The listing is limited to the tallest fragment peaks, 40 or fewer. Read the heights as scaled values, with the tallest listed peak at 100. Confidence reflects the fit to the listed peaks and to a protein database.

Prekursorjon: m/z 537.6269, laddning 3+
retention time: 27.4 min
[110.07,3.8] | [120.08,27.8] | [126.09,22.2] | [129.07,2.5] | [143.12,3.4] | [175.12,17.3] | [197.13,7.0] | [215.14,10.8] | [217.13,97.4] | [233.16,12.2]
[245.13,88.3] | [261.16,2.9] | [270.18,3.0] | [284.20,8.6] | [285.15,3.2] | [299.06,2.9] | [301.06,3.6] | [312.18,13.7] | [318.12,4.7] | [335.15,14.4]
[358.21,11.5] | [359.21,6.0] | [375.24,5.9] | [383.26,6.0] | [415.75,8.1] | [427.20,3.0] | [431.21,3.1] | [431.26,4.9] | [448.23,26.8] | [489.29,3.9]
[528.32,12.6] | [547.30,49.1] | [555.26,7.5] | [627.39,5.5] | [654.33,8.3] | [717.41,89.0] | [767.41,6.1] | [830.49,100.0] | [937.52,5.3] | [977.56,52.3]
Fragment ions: 110.07 is immonium H; 120.08 is immonium F; 126.09 is immonium K(ac)-NH3; 143.12 is immonium K(ac); 175.12 is y1; 215.14 is a2; 312.18 is y2; 427.20 is y3; 555.26 is y4; 654.33 is y5; 767.41 is y6; 937.52 is y8
Candidates, best first:
1. EIFNK[Acetyl]GLLVQDHR 0.90
Chemical formula: C72H115N21O21 | Calculated mass: 1609.8576 Da | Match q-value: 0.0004 | Protein: Isoleucine--tRNA ligase (ileS, Q9S2X5) | Order taken from the database: E1-K5, G6-L7

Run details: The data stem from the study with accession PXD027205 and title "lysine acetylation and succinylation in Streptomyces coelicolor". The sample is from Streptomyces coelicolor. Mycelium from TSB with 50 mM glucose was lysed in urea buffer with deacetylase inhibitors, TCA-precipitated and trypsin-digested. Acetyl- or succinyl-lysine peptides were enriched with antibody beads and run by nanoLC-MS/MS, data-dependent top 20, on a Q Exactive Orbitrap. The sample: strain: M145; material: mycelium cells; medium: TSB with 50 mM glucose; time: log phase, 2 days. The peptides result from digestion with trypsin. Fragmentation: HCD; instrument: Q Exactive HF-X.